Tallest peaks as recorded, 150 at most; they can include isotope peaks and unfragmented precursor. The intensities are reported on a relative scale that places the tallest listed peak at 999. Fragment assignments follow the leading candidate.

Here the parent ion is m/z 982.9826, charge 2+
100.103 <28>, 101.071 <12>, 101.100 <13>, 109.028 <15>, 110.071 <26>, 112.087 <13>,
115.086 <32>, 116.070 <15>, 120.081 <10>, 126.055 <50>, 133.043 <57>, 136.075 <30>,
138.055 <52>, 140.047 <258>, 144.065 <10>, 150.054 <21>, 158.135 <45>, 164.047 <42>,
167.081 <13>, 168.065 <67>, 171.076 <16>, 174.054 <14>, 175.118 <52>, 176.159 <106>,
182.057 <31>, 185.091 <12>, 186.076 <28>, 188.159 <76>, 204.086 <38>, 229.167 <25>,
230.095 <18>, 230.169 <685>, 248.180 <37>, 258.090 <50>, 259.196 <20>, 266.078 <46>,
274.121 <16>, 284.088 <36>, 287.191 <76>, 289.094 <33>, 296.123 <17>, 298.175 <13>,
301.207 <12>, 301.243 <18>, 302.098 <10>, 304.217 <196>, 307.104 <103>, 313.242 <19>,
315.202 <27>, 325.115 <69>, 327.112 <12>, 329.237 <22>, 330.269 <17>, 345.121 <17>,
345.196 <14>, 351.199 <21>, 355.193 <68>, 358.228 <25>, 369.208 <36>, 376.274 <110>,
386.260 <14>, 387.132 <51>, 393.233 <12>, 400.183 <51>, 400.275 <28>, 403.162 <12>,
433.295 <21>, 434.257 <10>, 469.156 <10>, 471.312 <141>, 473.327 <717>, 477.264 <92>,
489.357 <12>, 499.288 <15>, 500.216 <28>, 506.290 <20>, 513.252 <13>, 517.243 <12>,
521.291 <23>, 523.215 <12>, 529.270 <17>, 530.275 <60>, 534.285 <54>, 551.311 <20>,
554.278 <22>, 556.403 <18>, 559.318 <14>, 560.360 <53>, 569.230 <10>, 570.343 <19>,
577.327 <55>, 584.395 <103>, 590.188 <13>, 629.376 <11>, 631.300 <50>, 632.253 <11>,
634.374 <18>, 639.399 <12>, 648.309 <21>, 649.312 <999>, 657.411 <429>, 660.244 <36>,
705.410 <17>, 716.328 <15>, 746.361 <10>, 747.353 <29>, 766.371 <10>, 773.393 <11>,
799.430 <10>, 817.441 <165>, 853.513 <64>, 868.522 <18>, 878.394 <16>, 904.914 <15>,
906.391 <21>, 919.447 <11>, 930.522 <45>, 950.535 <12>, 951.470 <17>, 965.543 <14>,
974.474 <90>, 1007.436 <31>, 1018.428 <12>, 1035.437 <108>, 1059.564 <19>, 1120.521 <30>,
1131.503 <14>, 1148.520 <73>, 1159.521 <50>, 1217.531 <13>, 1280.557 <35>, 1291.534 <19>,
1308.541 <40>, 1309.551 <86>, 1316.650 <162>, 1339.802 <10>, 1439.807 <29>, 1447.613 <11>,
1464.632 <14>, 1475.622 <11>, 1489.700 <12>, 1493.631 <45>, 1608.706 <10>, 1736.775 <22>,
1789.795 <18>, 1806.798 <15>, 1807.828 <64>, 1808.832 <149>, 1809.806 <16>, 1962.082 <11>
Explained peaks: 133.043 = immonium C(cam), 167.081 = int(PS-H2O), 185.091 = int(PS), 230.095 = int(PC(cam)-CO), 230.169 = intact tag, 258.090 = int(PC(cam)), 259.196 = a1, 274.121 = int(LC(cam)), 287.191 = b1, 327.112 = int(C(cam)PS-H2O), 345.121 = int(C(cam)PS), 376.274 = y1, 387.132 = int(PC(cam)E), 403.162 = int(C(cam)EL), 473.327 = y2, 477.264 = b2, 500.216 = int(PC(cam)EL), 506.290 = a3, 534.285 = b3, 560.360 = y3, 631.300 = b4-H2O, 639.399 = y4-H2O, 649.312 = b4, 657.411 = y4, 660.244 = int(PC(cam)ELC(cam)), 746.361 = b5, 799.430 = y5-H2O, 817.441 = y5, 878.394 = a6, 906.391 = b6, 930.522 = y6, 974.474 = prec-NH3 2+, 1007.436 = a7, 1035.437 = b7, 1059.564 = y7, 1120.521 = a8, 1148.520 = b8, 1280.557 = a9, 1308.541 = b9, 1316.650 = y9
Putative peptide: (tmt)-GW(kyn)GDPC(cam)ELC(cam)PSPK(tmt), probability 90%
Mods: a TMT 6/10/11-plex tag on the N-terminus, oxidation to kynurenine on W2, carbamidomethylation on C6, carbamidomethylation on C9 and a TMT 6/10/11-plex tag on K13
Monoisotopic mass: 1963.9538 Da
Intensity explained: 55%
Bond coverage: 12 of 12
Protein match: Uncharacterized protein (NEMVEDRAFT_v1g212, A7SBZ1)
Species: Nematostella vectensis
Precursor neutral mass: 1963.951 Da
Order taken from the database: none

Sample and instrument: Origin (species): Nematostella vectensis. Experimental condition: material: decellularized mesoglea (extracellular matrix). Digestion protease: trypsin. MS used: Q Exactive.